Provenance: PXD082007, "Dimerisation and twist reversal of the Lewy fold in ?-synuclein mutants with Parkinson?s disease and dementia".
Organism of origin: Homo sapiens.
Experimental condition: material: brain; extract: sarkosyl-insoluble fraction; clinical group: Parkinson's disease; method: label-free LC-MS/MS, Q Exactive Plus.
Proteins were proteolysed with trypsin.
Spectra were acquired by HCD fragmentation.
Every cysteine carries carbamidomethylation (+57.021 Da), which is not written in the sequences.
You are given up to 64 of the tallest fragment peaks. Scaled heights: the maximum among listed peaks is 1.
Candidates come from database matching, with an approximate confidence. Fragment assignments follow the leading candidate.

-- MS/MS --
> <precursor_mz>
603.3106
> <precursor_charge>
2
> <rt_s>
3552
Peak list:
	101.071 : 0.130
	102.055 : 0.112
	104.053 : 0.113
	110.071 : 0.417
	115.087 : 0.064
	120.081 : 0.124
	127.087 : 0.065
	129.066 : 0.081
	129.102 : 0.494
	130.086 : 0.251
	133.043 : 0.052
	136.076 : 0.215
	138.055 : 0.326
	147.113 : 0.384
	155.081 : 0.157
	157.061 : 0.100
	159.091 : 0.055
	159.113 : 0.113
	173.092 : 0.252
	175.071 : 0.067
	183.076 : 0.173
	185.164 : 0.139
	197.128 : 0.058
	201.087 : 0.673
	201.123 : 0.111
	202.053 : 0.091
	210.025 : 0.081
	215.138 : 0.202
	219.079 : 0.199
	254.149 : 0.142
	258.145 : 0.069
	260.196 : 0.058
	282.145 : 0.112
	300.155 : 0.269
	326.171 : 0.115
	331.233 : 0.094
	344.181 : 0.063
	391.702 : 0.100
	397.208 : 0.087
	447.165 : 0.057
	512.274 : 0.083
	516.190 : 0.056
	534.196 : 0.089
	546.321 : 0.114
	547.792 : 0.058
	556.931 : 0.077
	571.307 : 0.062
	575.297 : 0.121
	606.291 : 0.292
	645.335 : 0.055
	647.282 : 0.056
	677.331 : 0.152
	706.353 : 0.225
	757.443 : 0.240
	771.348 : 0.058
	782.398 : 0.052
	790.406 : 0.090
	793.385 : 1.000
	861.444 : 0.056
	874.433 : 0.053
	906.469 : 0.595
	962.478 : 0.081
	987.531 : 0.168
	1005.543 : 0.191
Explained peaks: 793.385 y(7), 201.087 b(2), 906.469 y(8), 129.102 y(1)-H2O, 147.113 y(1), 300.155 b(3), 173.092 a(2), 130.086 y(1)-NH3, 706.353 y(6), 1005.543 y(9), 183.076 b(2)-H2O, 987.531 y(9)-H2O, 101.071 imm(Q), 546.321 y(5), 102.055 a(1), 282.145 b(3)-H2O, 201.123 int(LS), 331.233 y(3), 260.196 y(2), 447.165 int(CSQA), 133.043 imm(C(cam))
Peptide: EAVLSCSQALK
Chance of being right: 0.99
Not ruled out: none
PTMs: only the fixed ones
Formula: C50H88N14O18S
Error: -4.6 ppm
Intensity explained: 53%
Cleavages seen: 8 of 10
From protein: Superkiller complex protein 3 (SKIC3, Q6PGP7)
Protein positions: 324-334
Protein's organism: Homo sapiens
Neutral mass: 1204.607 Da
Order taken from the database: E1-A2, S7-Q8